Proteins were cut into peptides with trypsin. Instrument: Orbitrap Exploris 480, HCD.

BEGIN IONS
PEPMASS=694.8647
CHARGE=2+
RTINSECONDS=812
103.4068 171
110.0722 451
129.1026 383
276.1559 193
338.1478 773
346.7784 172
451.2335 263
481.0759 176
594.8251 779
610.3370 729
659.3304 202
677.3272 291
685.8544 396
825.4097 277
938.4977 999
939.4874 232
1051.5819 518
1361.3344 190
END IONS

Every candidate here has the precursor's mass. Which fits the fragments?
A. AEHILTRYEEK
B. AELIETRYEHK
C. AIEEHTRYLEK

Candidate A: AEHILTRYEEK. Match counts for b and y ions: 7 for A, 2 for B and 2 for C.

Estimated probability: 0.99
Ion assignments: 276.1559 y2 | 825.4097 y6 | 938.4977 y7 | 1051.5819 y8 | 594.8251 y9^2 | 338.1478 b3 | 451.2335 b4 | 129.1026 y1-H2O | 685.8544 p-H2O^2 | 110.0722 imm. H